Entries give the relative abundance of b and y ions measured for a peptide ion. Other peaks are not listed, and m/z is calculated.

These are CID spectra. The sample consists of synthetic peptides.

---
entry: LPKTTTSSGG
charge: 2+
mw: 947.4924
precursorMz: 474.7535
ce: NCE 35
mz_array: [211.144, 220.093, 307.125, 339.239, 369.685, 408.173, 418.211, 440.287, 541.334, 610.268, 642.382, 729.414, 738.363, 816.446, 835.416]
intensity_array: [7, 13, 9, 9, 4, 18, 100, 6, 7, 3, 14, 14, 20, 17, 26]
assignment: ["b2", "y3", "y4", "b3", "y8++", "y5", "y9++", "b4", "b5", "y7", "b6", "b7", "y8", "b8", "y9"]

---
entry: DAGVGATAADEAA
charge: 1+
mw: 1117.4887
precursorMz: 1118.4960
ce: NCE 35
mz_array: [572.267, 643.305, 648.284, 719.321, 776.342, 875.411, 932.432, 958.411, 1029.448]
intensity_array: [4, 5, 3, 1, 7, 2, 13, 56, 100]
assignment: ["b7", "b8", "y7", "y8", "y9", "y10", "y11", "b11", "b12"]

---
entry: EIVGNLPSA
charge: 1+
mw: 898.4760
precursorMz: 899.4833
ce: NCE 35
mz_array: [274.140, 342.202, 387.224, 501.267, 513.267, 558.288, 626.351, 657.357, 723.404, 810.436]
intensity_array: [6, 5, 6, 2, 11, 8, 100, 29, 1, 8]
assignment: ["y3", "b3", "y4", "y5", "b5", "y6", "b6", "y7", "b7", "b8"]

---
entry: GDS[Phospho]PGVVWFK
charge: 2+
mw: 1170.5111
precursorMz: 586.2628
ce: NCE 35
mz_array: [173.056, 294.181, 340.054, 416.739, 437.107, 480.261, 494.128, 500.239, 557.752, 579.329, 593.197, 678.397, 692.265, 735.419, 832.472, 878.344, 999.470, 1025.413]
intensity_array: [2, 17, 18, 12, 2, 47, 4, 15, 40, 100, 2, 9, 9, 5, 33, 8, 3, 9]
assignment: ["b2", "y2", "b3", "y7++", "b4", "y3", "b5", "y8++", "y9++", "y4", "b6", "y5", "b7", "y6", "y7", "b8", "y8", "b9"]

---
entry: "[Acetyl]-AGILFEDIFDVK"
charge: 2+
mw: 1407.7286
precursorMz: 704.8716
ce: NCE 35
mz_array: [246.181, 284.160, 361.208, 397.245, 508.277, 544.313, 563.295, 619.837, 621.361, 648.348, 673.356, 736.388, 788.383, 865.430, 901.467, 1012.499, 1048.535, 1125.583, 1163.562, 1262.630]
intensity_array: [11, 53, 46, 82, 55, 43, 9, 21, 12, 28, 18, 36, 22, 77, 67, 100, 60, 90, 7, 78]
assignment: ["y2", "b3", "y3", "b4", "y4", "b5", "y9++", "y10++", "y5", "y11++", "b6", "y6", "b7", "y7", "b8", "y8", "b9", "y9", "b10", "b11"]

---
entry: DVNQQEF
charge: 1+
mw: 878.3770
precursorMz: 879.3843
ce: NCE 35
mz_array: [329.146, 423.187, 457.204, 551.246, 585.263, 665.289, 714.305, 764.357]
intensity_array: [2, 7, 9, 13, 49, 10, 100, 1]
assignment: ["b3", "y3", "b4", "y4", "b5", "y5", "b6", "y6"]

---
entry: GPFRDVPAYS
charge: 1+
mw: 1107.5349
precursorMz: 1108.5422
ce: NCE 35
mz_array: [437.203, 458.251, 536.271, 573.278, 672.346, 807.400, 840.436, 954.468, 1003.500, 1051.521]
intensity_array: [6, 12, 2, 48, 26, 13, 11, 12, 100, 4]
assignment: ["y4", "b4", "y5", "b5", "b6", "y7", "b8", "y8", "b9", "y9"]

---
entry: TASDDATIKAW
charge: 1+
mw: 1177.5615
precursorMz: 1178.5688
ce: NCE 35
mz_array: [404.229, 490.178, 517.313, 561.215, 618.361, 662.263, 689.398, 775.347, 804.425, 903.442, 919.452, 974.479, 1006.484]
intensity_array: [9, 4, 6, 4, 3, 4, 10, 12, 7, 4, 2, 100, 6]
assignment: ["y3", "b5", "y4", "b6", "y5", "b7", "y6", "b8", "y7", "b9", "y8", "b10", "y9"]

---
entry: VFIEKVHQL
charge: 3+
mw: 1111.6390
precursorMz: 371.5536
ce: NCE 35
mz_array: [247.144, 248.648, 260.160, 312.695, 360.228, 377.216, 433.758, 491.279, 496.288, 507.293, 624.383, 753.425]
intensity_array: [11, 2, 1, 1, 1, 2, 100, 3, 1, 76, 2, 1]
assignment: ["b2", "y4++", "y2", "y5++", "b3", "y6++", "y7++", "b8++", "y4", "y8++", "y5", "y6"]

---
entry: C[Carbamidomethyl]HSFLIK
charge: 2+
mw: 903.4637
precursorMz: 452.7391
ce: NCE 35
mz_array: [147.113, 260.197, 260.678, 298.097, 323.144, 372.724, 373.281, 379.686, 385.129, 520.349, 532.197, 607.381, 645.281, 744.440, 758.365]
intensity_array: [21, 14, 3, 64, 1, 19, 15, 1, 10, 18, 7, 100, 31, 8, 67]
assignment: ["y1", "y2", "y4++", "b2", "b5++", "y6++", "y3", "b6++", "b3", "y4", "b4", "y5", "b5", "y6", "b6"]

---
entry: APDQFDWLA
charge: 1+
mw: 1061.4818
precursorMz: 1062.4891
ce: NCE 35
mz_array: [412.183, 559.251, 674.278, 779.372, 860.357, 973.441, 991.452]
intensity_array: [2, 5, 19, 2, 29, 100, 6]
assignment: ["b4", "b5", "b6", "y6", "b7", "b8", "y8"]

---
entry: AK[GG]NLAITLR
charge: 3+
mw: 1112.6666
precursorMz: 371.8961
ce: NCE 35
mz_array: [175.119, 195.129, 251.671, 271.158, 287.190, 288.203, 306.677, 314.182, 343.732, 363.219, 389.251, 413.743, 428.225, 470.285, 502.335, 521.822, 541.309, 573.372, 612.346, 725.430]
intensity_array: [2, 3, 28, 8, 3, 8, 71, 2, 3, 28, 50, 7, 2, 1, 100, 2, 15, 6, 26, 2]
assignment: ["y1", "y3++", "y4++", "b4++", "y5++", "y2", "b5++", "b2", "y6++", "b6++", "y3", "b7++", "b3", "b8++", "y4", "y8++", "b4", "y5", "b5", "b6"]

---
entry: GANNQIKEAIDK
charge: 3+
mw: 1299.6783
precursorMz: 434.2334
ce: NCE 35
mz_array: [129.066, 147.113, 223.634, 243.109, 262.140, 352.203, 357.152, 363.698, 375.224, 408.745, 428.220, 446.261, 463.738, 485.210, 520.280, 529.796, 575.304, 577.794, 586.817, 598.294, 726.389]
intensity_array: [4, 3, 2, 12, 8, 2, 2, 21, 23, 88, 2, 26, 6, 9, 6, 10, 55, 7, 100, 3, 3]
assignment: ["b2", "y1", "y4++", "b3", "y2", "y6++", "b4", "b7++", "y3", "y7++", "b8++", "y4", "b9++", "b5", "b10++", "y9++", "y5", "b11++", "y10++", "b6", "b7"]